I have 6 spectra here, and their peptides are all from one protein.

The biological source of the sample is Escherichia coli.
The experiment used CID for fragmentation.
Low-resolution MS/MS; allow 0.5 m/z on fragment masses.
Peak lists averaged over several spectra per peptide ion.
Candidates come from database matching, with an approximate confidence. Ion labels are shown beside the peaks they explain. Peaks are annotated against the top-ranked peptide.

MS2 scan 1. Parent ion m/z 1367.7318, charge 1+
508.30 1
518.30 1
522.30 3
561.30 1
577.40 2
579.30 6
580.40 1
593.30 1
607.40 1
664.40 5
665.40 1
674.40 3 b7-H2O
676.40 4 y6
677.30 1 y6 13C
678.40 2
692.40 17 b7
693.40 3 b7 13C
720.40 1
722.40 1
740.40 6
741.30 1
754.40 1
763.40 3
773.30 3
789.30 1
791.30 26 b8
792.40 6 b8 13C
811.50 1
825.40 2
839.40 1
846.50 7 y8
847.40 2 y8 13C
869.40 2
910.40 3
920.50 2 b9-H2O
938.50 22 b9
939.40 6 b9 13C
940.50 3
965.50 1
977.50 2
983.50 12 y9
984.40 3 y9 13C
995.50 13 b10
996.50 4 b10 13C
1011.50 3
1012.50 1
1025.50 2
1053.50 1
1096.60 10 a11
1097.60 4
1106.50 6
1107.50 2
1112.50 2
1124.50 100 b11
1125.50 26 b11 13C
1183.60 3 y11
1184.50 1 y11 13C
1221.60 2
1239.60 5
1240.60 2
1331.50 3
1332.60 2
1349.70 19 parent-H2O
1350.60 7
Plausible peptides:
1. ALAEHGIVFGEPK [firm, 99%]

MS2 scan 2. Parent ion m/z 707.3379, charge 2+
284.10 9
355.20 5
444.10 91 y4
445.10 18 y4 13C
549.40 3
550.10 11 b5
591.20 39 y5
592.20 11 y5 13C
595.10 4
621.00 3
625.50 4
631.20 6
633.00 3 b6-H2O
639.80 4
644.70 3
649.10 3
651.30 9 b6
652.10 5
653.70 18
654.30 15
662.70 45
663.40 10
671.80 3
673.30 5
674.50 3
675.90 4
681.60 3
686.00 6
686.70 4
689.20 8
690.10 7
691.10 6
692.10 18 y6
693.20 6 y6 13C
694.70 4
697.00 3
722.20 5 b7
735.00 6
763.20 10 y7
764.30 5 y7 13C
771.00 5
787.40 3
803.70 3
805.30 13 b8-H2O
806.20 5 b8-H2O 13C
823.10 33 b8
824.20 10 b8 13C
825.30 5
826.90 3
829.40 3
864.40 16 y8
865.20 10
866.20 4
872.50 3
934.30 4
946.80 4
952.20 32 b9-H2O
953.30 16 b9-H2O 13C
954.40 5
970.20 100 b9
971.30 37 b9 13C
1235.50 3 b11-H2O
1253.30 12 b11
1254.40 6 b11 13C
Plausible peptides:
1. GISYETATFPWAA [firm, 99%]

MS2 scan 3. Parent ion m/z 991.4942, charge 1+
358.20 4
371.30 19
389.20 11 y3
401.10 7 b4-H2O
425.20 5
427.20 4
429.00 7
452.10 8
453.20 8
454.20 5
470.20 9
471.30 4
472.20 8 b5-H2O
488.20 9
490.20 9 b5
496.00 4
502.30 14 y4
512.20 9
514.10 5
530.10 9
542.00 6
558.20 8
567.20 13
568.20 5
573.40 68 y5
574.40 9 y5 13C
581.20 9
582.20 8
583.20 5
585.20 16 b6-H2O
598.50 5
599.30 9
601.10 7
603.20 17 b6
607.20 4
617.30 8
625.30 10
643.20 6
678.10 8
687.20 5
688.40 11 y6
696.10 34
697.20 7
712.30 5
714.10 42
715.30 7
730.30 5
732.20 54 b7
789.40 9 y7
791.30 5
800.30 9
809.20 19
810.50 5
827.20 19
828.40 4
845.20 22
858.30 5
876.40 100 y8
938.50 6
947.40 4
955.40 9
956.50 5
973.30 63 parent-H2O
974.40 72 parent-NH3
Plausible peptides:
1. DSTDALELK [firm, 99%]

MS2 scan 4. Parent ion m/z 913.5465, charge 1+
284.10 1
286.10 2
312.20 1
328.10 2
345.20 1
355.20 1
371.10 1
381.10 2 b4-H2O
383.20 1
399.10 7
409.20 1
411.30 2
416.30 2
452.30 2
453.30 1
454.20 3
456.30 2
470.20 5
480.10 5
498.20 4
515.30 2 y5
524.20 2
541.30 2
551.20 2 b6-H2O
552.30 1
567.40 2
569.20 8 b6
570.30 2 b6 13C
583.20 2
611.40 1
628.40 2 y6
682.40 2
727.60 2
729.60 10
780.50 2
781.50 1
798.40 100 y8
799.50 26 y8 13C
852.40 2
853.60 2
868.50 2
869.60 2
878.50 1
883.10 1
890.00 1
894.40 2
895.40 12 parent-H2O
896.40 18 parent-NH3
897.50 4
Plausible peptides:
1. DAVLVAIGR [firm, 99%]

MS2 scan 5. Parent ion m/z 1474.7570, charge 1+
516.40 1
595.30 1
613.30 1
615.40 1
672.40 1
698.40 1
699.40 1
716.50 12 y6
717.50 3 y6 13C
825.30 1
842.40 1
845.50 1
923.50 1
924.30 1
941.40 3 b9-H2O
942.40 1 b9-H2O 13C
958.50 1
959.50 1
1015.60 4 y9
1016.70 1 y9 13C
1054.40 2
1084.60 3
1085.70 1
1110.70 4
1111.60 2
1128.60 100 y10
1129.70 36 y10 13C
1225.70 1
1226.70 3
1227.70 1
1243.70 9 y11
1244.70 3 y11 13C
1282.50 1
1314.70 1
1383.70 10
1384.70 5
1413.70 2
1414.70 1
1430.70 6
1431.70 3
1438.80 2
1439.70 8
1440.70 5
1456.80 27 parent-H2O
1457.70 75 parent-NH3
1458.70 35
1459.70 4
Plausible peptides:
1. C[Carbamidomethyl]ADLGLETVIVER [firm, 99%]

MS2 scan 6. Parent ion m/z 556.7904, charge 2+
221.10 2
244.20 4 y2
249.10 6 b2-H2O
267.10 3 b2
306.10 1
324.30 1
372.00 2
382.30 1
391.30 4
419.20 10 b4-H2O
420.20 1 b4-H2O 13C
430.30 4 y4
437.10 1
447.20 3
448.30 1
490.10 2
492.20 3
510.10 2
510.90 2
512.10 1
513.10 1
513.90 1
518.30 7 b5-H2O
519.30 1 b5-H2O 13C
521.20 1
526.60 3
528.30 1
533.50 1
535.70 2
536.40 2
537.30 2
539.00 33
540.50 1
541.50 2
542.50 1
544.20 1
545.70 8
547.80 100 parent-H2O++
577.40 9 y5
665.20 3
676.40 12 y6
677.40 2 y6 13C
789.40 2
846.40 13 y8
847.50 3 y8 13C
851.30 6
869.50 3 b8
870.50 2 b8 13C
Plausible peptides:
1. EHGIVFGEPK [firm, 99%]

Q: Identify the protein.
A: Dihydrolipoyl dehydrogenase (lpdA, P0A9P0).

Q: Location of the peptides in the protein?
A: CADLGLETVIVER (25-37), ALAEHGIVFGEPK (68-80), EHGIVFGEPK (71-80), DSTDALELK (164-172), DAVLVAIGR (265-273), GISYETATFPWAA (371-383).

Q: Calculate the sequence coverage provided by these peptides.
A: 12% (57 of 474 residues).